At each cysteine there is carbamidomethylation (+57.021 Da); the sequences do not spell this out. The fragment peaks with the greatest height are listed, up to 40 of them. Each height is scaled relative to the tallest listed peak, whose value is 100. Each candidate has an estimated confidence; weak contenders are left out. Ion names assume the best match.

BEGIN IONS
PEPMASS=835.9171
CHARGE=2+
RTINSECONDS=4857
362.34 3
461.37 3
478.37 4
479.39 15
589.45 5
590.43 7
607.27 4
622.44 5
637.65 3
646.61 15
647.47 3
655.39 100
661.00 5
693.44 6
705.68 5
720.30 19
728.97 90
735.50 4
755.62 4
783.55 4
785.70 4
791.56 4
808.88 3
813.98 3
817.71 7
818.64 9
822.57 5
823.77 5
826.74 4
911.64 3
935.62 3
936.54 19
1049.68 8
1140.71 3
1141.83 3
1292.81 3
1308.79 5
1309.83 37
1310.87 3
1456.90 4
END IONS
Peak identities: {"b3": 362.34, "y11-H2O²⁺": 646.61, "y11²⁺": 655.39, "y6": 693.44, "y12-H2O²⁺": 720.30, "y12²⁺": 728.97, "b6": 735.50, "y13²⁺": 785.70, "y7": 822.57, "y8": 936.54, "y11-NH3": 1292.81, "y11": 1309.83, "y11 iso1": 1310.87, "y12": 1456.90}
Best match: TLFPYINEASENHK[Label:13C(6)15N(2)]
Estimated confidence: 99%
Mods: a heavy SILAC label on K14; Chemical formula: C69[13C]6H111N17[15N]2O24; Calculated monoisotopic mass: 1669.8191 Da; Error: +0.3 ppm; Cleavages seen: 6 of 13; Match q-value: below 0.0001; Protein: GTPase Der (der, A6QH24); Protein positions: 338-351; Organism: Staphylococcus aureus; Neutral mass: 1669.820 Da; Residues whose order the peaks leave open: P4-I6, A9-K14

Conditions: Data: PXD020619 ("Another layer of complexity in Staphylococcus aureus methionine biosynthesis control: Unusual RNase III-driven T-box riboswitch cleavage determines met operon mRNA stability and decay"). The sample under study is from Staphylococcus aureus subsp. aureus str. Newman. Peptides were produced with trypsin as the protease. The fragmentation method was CID. Fragments were measured at unit resolution, so match them within 0.5 m/z.